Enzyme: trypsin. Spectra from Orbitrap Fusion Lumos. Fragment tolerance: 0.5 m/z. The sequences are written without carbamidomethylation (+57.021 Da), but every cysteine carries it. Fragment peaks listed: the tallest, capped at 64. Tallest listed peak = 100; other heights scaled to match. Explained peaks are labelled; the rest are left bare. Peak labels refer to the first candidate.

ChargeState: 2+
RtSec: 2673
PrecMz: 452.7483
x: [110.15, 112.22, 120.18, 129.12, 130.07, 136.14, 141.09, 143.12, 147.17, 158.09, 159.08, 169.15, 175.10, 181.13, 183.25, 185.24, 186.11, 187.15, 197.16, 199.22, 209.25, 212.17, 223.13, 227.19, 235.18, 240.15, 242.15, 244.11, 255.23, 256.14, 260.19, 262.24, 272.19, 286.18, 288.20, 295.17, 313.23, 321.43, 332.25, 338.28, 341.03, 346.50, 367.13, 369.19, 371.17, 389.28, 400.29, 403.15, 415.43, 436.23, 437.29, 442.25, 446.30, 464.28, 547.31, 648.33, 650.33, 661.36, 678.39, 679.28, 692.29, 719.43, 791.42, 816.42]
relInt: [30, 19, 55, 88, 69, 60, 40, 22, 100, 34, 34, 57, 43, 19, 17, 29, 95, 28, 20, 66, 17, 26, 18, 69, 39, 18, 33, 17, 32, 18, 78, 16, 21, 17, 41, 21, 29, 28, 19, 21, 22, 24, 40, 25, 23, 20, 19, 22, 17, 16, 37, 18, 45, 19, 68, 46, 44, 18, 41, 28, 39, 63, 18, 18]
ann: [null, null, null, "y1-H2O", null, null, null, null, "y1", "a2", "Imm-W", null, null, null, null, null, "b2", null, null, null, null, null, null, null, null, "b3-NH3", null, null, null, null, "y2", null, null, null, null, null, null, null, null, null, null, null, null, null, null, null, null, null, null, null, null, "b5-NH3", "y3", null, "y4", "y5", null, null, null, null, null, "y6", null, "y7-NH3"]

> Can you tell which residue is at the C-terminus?
K, lysine.

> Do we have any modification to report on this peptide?
No, none to report.

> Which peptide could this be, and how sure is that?
  ANATTWLK	very strong

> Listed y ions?
y1, y2, y3, y4, y5 and y6.

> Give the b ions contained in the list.
b2.

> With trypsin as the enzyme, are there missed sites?
Missed cleavages: none.

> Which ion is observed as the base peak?
The signal at m/z 147.17 is annotated y1: the last residue (K), charge 1+.